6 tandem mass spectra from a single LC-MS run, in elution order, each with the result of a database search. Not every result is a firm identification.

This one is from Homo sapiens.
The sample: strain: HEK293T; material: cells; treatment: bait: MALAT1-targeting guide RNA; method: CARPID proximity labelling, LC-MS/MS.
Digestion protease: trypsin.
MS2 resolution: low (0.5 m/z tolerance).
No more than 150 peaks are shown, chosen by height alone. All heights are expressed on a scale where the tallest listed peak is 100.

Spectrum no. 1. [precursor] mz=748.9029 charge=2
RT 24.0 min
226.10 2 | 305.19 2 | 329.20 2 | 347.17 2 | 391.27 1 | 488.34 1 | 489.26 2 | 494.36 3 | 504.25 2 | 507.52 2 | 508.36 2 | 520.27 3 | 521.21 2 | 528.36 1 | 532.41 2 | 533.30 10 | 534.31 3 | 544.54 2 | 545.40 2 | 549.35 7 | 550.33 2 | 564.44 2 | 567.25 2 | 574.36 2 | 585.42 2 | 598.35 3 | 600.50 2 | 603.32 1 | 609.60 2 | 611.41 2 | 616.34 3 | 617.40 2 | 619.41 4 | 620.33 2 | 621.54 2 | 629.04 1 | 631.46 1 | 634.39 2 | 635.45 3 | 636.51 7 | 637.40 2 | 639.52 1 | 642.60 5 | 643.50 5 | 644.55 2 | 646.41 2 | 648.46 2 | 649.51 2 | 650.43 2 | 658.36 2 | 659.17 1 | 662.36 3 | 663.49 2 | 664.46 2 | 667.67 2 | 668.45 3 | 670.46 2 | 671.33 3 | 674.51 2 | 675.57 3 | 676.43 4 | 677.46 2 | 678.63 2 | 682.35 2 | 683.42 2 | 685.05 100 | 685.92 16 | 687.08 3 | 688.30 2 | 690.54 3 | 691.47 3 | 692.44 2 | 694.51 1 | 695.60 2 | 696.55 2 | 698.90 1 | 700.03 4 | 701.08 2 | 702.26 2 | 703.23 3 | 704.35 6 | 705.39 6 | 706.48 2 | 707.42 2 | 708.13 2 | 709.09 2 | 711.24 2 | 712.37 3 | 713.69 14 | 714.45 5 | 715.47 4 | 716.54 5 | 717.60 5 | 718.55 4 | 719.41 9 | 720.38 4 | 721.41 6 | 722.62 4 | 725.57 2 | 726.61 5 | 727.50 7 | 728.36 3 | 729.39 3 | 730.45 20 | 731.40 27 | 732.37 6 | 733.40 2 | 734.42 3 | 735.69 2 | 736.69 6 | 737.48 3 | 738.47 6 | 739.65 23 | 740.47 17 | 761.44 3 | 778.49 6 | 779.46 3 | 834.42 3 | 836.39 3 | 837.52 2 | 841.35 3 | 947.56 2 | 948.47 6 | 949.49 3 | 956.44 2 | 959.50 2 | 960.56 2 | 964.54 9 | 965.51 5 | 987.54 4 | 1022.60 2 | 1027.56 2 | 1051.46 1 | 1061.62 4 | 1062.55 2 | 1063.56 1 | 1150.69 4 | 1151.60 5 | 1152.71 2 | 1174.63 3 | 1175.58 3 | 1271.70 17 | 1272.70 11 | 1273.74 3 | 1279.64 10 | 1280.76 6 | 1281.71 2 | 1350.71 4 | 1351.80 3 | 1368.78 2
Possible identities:
#1 KPPLLNN[+0.9840]ADSVQ[+0.9840]AK: probable, 95%
Intensity explained: 40%
Peak identities: 533.30 y5 | 719.41 y7 | 834.42 y8 | 948.47 y9 | 1061.62 y10 | 1174.63 y11 | 1271.70 y12 | 1368.78 y13 | 685.05 y13²⁺ | 549.35 b5 | 663.49 b6 | 778.49 b7 | 964.54 b9 | 1150.69 b11 | 1279.64 b12 | 329.20 y3-H2O | 532.41 b5-NH3 | 761.44 b7-NH3 | 635.45 a6 | 739.65 p-H2O²⁺ | 534.31 y5+i | 550.33 b5+i | 720.38 y7+i | 779.46 b7+i | 949.49 y9+i | 965.51 b9+i | 1062.55 y10+i | 1175.58 y11+i | 1272.70 y12+i | 1280.76 b12+i

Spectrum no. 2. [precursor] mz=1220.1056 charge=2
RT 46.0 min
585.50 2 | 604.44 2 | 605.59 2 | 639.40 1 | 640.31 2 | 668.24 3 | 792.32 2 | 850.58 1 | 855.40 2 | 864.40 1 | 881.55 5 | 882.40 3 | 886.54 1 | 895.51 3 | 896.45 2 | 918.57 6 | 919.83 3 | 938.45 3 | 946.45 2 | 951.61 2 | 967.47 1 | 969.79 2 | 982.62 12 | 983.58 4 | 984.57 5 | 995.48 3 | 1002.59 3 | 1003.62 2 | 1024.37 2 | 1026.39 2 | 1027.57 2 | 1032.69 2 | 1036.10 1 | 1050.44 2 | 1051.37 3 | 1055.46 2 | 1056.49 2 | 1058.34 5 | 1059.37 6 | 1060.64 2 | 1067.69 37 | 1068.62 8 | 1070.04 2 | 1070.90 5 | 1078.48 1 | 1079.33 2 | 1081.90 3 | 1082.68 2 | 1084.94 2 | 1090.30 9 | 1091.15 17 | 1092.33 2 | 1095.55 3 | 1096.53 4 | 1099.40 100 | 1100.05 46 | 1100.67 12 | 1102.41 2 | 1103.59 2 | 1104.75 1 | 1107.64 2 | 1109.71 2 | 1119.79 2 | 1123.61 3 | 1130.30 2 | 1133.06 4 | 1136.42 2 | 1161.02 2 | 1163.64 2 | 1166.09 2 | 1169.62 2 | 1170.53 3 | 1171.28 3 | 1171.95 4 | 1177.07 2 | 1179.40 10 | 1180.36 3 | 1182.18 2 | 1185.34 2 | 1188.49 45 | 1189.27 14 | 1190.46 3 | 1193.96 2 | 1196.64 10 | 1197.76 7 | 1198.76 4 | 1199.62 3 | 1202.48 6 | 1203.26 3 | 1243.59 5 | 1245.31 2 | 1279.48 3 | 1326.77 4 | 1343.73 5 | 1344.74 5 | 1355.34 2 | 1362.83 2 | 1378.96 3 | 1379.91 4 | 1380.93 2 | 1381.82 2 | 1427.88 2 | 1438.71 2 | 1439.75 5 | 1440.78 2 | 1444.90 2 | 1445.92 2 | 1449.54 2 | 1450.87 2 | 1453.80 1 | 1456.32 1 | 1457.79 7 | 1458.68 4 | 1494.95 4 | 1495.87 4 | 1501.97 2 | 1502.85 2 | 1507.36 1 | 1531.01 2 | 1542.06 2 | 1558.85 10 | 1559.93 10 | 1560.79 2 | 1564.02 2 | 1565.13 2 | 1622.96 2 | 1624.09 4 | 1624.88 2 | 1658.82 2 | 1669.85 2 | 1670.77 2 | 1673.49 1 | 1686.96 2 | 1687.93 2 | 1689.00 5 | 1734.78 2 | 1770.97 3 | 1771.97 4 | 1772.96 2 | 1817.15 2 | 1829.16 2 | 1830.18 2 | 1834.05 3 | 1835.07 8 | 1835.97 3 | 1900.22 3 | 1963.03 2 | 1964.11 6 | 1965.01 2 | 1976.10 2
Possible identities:
#1 LQPHEFQ[+0.9840]GGTFTISNLGM[+15.9949]FGIK: probable, 95%
Intensity explained: 34%
Peak identities: 895.51 y8 | 982.62 y9 | 1196.64 y11 | 1343.73 y12 | 1558.85 y15 | 1687.93 y16 | 1835.07 y17 | 1964.11 y18 | 1099.40 y20²⁺ | 1163.64 y21²⁺ | 881.55 b7 | 938.45 b8 | 995.48 b9 | 1096.53 b10 | 1243.59 b11 | 1344.74 b12 | 1457.79 b13 | 1658.82 b15 | 1771.97 b16 | 1439.75 b13-H2O | 882.40 b7+i | 896.45 y8+i | 983.58 y9+i | 1197.76 y11+i | 1458.68 b13+i | 1559.93 y15+i | 1772.96 b16+i | 1835.97 y17+i | 1965.01 y18+i

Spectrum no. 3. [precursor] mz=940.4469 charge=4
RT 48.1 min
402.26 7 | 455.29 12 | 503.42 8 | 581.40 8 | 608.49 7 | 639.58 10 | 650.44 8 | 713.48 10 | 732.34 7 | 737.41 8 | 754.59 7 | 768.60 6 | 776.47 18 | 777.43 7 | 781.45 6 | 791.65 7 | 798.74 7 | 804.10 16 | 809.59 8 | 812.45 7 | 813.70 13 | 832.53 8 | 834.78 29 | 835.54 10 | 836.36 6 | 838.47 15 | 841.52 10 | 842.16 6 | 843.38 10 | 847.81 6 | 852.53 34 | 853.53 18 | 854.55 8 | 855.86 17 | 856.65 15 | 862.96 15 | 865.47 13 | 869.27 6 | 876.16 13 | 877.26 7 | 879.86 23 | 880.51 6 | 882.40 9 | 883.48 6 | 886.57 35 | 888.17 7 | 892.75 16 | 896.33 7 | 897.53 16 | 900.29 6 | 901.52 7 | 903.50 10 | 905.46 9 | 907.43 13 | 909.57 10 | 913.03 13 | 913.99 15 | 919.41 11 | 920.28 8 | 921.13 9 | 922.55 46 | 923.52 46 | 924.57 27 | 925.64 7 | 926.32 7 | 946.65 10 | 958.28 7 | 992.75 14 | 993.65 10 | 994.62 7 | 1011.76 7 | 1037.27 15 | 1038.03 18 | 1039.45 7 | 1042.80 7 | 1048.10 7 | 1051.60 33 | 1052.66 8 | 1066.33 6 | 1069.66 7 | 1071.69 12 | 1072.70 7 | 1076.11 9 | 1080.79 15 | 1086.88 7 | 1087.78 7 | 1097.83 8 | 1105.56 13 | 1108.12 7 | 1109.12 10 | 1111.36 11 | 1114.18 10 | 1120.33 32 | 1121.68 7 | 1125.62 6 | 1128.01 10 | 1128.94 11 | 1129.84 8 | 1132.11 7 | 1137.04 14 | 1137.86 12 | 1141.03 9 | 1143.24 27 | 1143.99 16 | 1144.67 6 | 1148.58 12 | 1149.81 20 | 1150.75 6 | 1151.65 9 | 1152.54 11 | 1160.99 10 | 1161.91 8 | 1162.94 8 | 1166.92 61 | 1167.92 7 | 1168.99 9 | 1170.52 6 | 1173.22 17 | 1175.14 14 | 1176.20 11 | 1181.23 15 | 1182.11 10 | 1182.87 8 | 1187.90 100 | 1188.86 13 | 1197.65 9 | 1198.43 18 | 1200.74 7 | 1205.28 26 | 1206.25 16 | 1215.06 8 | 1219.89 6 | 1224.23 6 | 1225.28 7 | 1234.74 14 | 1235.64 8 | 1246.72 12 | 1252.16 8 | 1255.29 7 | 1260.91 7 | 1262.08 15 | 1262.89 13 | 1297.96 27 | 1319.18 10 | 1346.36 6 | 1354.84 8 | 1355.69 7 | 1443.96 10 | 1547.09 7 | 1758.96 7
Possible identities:
#1 AQPLEDLASFQ[+0.9840]ELSQTPGHTEELANGAADSFTSAPK: unlikely, 35%
#2 AQPLEDLASFQELSQTPGHTEELAN[+0.9840]GAADSFTSAPK: unlikely, 30%
#3 AQPLEDLASFQELSQ[+0.9840]TPGHTEELANGAADSFTSAPK: unlikely, 10%
Peak identities for the first candidate: 402.26 y4 | 503.42 y5 | 650.44 y6 | 737.41 y7 | 852.53 y8 | 923.52 y9 | 1051.60 y11 | 1215.06 y24²⁺ | 838.47 b8 | 1443.96 b13 | 1141.03 b21²⁺ | 1262.08 b23²⁺ | 1297.96 b24²⁺ | 1354.84 b25²⁺ | 905.46 y9-H2O | 1148.58 y12-NH3 | 907.43 b9-H2O | 853.53 y8+i | 924.57 y9+i | 1052.66 y11+i

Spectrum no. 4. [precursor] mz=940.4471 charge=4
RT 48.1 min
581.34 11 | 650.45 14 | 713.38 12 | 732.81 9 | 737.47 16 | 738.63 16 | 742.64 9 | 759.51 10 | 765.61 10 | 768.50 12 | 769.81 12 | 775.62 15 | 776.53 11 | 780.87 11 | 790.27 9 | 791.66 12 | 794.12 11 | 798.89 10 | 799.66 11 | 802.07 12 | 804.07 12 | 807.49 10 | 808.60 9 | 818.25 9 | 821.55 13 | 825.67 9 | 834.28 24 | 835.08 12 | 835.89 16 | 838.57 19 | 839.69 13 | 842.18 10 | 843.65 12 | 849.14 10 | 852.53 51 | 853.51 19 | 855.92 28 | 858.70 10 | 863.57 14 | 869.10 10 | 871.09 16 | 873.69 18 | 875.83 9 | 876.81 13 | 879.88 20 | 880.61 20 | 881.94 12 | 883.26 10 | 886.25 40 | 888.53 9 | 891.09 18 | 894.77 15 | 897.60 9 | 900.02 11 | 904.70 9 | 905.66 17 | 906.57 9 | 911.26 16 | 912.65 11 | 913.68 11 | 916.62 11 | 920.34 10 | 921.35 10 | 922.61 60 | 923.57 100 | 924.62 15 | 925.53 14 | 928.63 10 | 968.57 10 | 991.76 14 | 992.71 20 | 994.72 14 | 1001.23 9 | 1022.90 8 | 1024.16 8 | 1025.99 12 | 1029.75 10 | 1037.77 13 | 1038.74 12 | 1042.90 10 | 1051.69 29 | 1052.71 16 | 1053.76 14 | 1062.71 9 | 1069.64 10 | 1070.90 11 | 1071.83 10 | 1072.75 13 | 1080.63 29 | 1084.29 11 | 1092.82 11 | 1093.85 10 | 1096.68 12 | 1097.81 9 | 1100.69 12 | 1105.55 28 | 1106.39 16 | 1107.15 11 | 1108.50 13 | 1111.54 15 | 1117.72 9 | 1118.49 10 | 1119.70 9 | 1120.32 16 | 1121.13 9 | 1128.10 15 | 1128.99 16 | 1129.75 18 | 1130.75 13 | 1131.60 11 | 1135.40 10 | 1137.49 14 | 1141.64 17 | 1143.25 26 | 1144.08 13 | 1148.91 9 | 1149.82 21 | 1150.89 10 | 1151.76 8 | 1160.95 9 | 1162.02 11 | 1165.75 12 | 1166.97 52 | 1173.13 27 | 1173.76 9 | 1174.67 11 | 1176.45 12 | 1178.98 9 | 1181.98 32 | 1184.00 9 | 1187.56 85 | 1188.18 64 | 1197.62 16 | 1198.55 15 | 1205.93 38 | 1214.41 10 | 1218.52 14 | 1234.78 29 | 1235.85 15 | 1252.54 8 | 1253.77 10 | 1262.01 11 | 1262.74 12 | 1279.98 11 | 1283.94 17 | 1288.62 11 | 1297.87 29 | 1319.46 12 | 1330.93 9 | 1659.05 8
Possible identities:
#1 AQPLEDLASFQELSQ[+0.9840]TPGHTEELANGAADSFTSAPK: possible, 40%
#2 AQPLEDLASFQ[+0.9840]ELSQTPGHTEELANGAADSFTSAPK: unlikely, 20%
#3 AQ[+0.9840]PLEDLASFQELSQTPGHTEELANGAADSFTSAPK: unlikely, 15%
#4 AQPLEDLASFQELSQTPGHTEELAN[+0.9840]GAADSFTSAPK: unlikely, 5%
Peak identities for the first candidate: 650.45 y6 | 737.47 y7 | 852.53 y8 | 923.57 y9 | 994.72 y10 | 1051.69 y11 | 1165.75 y12 | 1187.56 y34³⁺ | 838.57 b8 | 1072.75 b10 | 1205.93 b22²⁺ | 1297.87 b24²⁺ | 839.69 b8+i | 853.51 y8+i | 924.62 y9+i | 1052.71 y11+i

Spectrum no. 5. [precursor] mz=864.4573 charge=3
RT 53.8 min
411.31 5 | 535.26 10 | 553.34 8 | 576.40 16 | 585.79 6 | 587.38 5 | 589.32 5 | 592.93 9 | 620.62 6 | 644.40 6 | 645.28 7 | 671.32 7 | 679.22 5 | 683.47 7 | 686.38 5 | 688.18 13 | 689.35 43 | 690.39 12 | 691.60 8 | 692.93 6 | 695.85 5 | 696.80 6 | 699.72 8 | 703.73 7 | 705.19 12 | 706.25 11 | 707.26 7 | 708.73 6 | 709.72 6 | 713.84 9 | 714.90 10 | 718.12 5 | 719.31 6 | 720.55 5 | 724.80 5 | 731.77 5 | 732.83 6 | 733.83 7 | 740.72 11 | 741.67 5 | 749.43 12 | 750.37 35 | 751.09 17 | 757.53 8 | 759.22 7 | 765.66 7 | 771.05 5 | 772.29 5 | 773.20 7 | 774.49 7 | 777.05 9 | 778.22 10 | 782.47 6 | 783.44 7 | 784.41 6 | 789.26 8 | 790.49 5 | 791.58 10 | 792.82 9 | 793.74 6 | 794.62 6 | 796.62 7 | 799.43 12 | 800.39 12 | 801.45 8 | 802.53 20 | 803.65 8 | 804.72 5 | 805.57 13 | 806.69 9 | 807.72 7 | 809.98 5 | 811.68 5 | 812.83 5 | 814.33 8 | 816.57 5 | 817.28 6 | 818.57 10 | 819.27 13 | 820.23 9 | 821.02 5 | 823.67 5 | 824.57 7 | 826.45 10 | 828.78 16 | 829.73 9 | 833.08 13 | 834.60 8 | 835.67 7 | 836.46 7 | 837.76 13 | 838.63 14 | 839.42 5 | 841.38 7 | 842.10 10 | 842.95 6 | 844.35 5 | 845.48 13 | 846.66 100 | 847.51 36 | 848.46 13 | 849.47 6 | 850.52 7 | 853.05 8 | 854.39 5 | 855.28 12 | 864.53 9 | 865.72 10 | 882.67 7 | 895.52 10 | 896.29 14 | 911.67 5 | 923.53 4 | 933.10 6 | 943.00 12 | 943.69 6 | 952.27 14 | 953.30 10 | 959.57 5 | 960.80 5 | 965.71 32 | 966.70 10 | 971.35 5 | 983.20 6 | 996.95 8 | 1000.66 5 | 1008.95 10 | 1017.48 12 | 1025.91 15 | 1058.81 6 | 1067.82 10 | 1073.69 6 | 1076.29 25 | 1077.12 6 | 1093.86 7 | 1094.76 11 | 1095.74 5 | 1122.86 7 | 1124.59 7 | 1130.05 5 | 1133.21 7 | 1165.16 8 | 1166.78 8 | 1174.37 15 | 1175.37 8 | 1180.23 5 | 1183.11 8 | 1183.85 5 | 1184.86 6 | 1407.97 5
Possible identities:
#1 IITITGTQDQIQNAQ[+0.9840]YLLQ[+0.9840]NSVK: possible, 45%
#2 IITITGTQDQIQNAQ[+0.9840]YLLQN[+0.9840]SVK: possible, 40%
Peak identities for the first candidate: 576.40 y5 | 689.35 y6 | 802.53 y7 | 965.71 y8 | 1094.76 y9 | 1025.91 y18²⁺ | 1076.29 y19²⁺ | 1183.11 y21²⁺ | 1184.86 b11 | 592.93 b11²⁺ | 713.84 b13²⁺ | 749.43 b14²⁺ | 895.52 b16²⁺ | 952.27 b17²⁺ | 1008.95 b18²⁺ | 740.72 b14-H2O²⁺ | 690.39 y6+i | 803.65 y7+i | 966.70 y8+i | 1095.74 y9+i

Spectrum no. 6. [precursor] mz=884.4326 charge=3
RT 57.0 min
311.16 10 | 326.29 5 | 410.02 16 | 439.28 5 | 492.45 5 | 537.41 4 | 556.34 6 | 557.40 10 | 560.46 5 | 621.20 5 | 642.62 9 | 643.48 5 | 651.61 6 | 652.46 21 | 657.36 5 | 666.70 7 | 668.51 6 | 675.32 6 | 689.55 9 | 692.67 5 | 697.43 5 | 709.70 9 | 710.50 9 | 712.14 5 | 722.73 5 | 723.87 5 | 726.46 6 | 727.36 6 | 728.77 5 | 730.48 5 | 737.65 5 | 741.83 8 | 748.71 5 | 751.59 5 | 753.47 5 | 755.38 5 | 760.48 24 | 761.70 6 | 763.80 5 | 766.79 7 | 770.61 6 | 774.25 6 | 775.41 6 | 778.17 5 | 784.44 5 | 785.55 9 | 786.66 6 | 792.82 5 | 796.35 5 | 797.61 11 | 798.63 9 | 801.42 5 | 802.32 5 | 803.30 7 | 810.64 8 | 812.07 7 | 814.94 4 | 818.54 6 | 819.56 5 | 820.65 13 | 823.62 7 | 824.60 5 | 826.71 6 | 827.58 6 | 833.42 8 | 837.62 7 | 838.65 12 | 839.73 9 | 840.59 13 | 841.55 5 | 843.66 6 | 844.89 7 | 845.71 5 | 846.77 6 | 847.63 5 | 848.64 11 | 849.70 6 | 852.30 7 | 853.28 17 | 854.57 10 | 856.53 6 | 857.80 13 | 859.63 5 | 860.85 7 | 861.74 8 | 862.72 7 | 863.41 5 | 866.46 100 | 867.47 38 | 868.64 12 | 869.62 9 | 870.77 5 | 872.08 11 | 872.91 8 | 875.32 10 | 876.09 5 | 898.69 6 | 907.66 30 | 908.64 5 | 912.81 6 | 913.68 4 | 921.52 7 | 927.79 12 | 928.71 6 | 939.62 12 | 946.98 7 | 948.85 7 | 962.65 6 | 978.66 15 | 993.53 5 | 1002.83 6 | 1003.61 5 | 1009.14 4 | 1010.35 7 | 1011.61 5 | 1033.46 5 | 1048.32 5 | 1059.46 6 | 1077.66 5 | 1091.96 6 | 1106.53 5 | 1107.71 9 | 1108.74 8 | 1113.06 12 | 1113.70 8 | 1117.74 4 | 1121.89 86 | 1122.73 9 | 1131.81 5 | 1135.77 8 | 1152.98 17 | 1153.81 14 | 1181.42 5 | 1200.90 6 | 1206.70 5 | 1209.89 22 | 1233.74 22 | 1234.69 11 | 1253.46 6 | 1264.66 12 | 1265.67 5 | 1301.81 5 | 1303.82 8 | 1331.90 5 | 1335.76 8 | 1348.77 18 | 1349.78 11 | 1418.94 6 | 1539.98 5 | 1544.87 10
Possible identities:
#1 FYVPPTQEDGVDPVEAFAQ[+0.9840]NVLSK: possible, 60%
#2 FYVPPTQEDGVDPVEAFAQN[+0.9840]VLSK: unlikely, 35%
Peak identities for the first candidate: 560.46 y5 | 689.55 y6 | 760.48 y7 | 907.66 y8 | 978.66 y9 | 1107.71 y10 | 1206.70 y11 | 1303.82 y12 | 652.46 y12²⁺ | 1418.94 y13 | 1121.89 y21²⁺ | 311.16 b2 | 962.65 b8 | 1077.66 b9 | 1233.74 b11 | 1348.77 b12 | 1544.87 b14 | 1209.89 b22²⁺ | 908.64 y8+i | 1108.74 y10+i | 1234.69 b11+i | 1349.78 b12+i